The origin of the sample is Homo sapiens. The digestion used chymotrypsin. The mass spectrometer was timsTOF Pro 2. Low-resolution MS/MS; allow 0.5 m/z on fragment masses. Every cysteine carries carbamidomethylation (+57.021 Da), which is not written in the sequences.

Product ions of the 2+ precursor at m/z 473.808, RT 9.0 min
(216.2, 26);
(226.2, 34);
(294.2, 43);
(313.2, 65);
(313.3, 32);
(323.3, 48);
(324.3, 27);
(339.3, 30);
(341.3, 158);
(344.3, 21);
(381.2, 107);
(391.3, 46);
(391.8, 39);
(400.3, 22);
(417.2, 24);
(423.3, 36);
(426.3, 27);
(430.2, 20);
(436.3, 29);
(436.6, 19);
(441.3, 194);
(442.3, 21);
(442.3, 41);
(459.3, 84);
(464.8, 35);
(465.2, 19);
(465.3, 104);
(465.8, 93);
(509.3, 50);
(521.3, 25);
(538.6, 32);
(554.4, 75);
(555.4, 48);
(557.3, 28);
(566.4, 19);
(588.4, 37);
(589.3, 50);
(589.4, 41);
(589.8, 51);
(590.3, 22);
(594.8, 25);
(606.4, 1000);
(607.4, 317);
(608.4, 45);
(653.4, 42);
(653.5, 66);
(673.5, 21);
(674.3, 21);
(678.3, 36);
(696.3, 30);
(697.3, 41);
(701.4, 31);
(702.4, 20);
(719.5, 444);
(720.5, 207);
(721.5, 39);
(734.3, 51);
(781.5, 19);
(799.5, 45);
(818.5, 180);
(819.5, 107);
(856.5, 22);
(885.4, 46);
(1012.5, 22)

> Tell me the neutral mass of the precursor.
In daltons, 945.601, from (m/z − 1.00728) × 2.

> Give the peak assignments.
* 294.2 = y(2)
* 381.2 = y(3)
* 509.3 = y(4)
* 606.4 = y(5)
* 719.5 = y(6)
* 818.5 = y(7)
* 341.3 = b(3)
* 566.4 = b(5)
* 653.5 = b(6)
* 781.5 = b(7)
* 588.4 = y(5)-18
* 589.3 = y(5)-17
* 701.4 = y(6)-18
* 323.3 = b(3)-18
* 313.2 = a(3)
* 464.8 = p-18^2
* 607.4 = y(5) M+1
* 720.5 = y(6) M+1
* 819.5 = y(7) M+1

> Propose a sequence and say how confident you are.
1. KVIPKSKF: 0.99

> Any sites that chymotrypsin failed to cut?
No, none.

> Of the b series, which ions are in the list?
b3, b5, b6 and b7.

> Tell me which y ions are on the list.
y2, y3, y4, y5, y6 and y7.

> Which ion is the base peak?
m/z 606.4 is y(5): the last 5 residues (PKSKF), charge 1+.